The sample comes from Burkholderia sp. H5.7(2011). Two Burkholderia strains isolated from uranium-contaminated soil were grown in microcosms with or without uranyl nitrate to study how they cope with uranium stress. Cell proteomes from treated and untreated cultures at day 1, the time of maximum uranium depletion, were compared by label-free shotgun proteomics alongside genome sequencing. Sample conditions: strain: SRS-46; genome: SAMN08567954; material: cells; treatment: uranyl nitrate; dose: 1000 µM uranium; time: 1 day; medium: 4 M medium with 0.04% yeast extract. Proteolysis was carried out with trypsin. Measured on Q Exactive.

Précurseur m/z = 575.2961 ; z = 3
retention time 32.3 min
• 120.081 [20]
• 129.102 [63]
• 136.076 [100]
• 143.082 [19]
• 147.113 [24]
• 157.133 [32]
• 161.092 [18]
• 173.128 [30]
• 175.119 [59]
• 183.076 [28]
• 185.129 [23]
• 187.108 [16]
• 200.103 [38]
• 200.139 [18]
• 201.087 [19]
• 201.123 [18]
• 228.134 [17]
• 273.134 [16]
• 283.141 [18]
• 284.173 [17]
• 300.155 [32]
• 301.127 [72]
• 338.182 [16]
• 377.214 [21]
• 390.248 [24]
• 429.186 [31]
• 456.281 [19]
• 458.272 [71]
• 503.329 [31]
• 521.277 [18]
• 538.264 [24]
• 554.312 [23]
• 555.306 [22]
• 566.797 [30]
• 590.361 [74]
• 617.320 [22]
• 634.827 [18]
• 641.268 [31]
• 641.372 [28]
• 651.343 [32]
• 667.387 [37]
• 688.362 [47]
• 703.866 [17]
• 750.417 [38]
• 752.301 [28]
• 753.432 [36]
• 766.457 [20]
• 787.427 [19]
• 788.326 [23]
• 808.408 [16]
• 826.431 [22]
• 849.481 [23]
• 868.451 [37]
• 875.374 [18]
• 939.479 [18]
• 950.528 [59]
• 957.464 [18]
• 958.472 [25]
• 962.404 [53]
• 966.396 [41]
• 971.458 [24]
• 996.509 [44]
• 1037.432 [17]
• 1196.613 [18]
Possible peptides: {"YHQVSLGADYSLSKR": 0.99}
Monoisotopic mass: 1722.8689 Da; Precursor error: -1.4 ppm; Matched intensity: 33%; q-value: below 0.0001; Observed mass: 1722.866 Da; Residues whose order the peaks leave open: Y1-H2, S13-K14
Peak annotations:
m/z 136.076: Imm-Y
m/z 175.119: y1
m/z 273.134: a2
m/z 301.127: b2
m/z 377.214: y6++
m/z 390.248: y3
m/z 429.186: b3
m/z 503.329: y4
m/z 555.306: y10++
m/z 590.361: y5
m/z 703.866: y13-NH3++
m/z 753.432: y6
m/z 868.451: y7
m/z 939.479: y8
m/z 971.458: b9
m/z 996.509: y9
m/z 1196.613: y11
Further peaks fit a co-eluting peptide: AQTVVLAEYR (2+, m/z 575.32): b2 200.103, y2 338.182, y4 538.264, y5 651.343, y6 750.417, y7 849.481, y8 950.528